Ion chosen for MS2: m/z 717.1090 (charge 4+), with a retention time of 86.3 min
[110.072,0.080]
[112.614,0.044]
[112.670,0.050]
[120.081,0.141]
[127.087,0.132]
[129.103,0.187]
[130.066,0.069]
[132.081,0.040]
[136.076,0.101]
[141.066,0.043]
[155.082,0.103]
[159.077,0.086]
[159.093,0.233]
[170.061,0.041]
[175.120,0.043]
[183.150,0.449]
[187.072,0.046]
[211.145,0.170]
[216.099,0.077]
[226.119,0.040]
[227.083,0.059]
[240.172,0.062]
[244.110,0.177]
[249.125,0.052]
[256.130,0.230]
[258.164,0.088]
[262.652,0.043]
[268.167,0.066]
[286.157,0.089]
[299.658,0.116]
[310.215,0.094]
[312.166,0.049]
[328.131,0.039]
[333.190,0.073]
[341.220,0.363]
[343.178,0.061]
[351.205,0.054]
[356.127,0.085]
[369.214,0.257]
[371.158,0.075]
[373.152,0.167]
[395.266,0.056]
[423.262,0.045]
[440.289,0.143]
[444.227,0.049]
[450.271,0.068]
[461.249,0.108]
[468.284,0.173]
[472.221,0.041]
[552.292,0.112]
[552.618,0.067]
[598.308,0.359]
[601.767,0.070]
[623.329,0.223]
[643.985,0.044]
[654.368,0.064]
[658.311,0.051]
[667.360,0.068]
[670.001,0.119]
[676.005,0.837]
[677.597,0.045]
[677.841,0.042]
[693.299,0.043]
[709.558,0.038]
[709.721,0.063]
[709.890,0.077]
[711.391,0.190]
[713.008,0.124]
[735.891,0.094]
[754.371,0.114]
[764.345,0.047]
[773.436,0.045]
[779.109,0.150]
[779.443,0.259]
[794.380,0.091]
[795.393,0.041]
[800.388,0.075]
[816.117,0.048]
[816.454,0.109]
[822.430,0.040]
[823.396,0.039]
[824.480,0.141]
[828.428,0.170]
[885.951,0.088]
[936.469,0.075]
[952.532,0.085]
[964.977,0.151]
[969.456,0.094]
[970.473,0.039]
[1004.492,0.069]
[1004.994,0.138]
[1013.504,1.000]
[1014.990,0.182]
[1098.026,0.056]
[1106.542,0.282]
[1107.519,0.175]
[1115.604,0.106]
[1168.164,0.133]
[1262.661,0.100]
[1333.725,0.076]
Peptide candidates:
1) TGPIVWGEPGTN[+0.9840]GQHAFYQLIHQGTR [confident, 98%]
Formula: C129H189N37O38 | Monoisotopic mass: 2864.3994 Da | Mass error: +2.6 ppm | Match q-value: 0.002 | Observed mass: 2864.407 Da
Assignments: 110.072 imm H; 120.081 imm F; 127.087 internal-GP-CO; 136.076 imm Y; 141.066 b2-H2O; 155.082 internal-GP; 159.077 b2; 159.093 imm W; 175.120 y1; 183.150 internal-PI-CO; 187.072 internal-GE; 211.145 internal-PI; 244.110 internal-WG; 256.130 b3; 258.164 internal-VW-CO; 268.167 internal-GPI; 286.157 internal-VW; 299.658 y5++; 310.215 internal-PIV; 333.190 y3; 341.220 a4; 343.178 internal-VWG; 351.205 b4-H2O; 369.214 b4; 371.158 internal-PGTN[+0.9840]; 373.152 internal-WGE; 440.289 a5; 444.227 y4-NH3; 450.271 b5-H2O; 461.249 y4; 468.284 b5; 472.221 internal-VWGE; 552.618 y14+++; 598.308 y5; 623.329 y10-NH3++; 654.368 b6; 667.360 y11++; 676.005 y18+++; 677.597 y24++++; 711.391 b7; 735.891 y12++; 822.430 b8-H2O; 824.480 y7; 828.428 y14++; 885.951 y15++; 936.469 y16++; 952.532 y8; 964.977 y17++; 1004.492 y18-H2O++; 1004.994 y18-NH3++; 1013.504 y18++; 1098.026 y20-NH3++; 1106.542 y20++; 1115.604 y9; 1262.661 y10; 1333.725 y11

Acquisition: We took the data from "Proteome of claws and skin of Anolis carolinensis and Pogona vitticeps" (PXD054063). The study's record names Anolis carolinensis and Pogona vitticeps. Experimental condition: material: back skin. Digestion: trypsin. Instrument: Orbitrap Exploris 480 (fragmentation by HCD).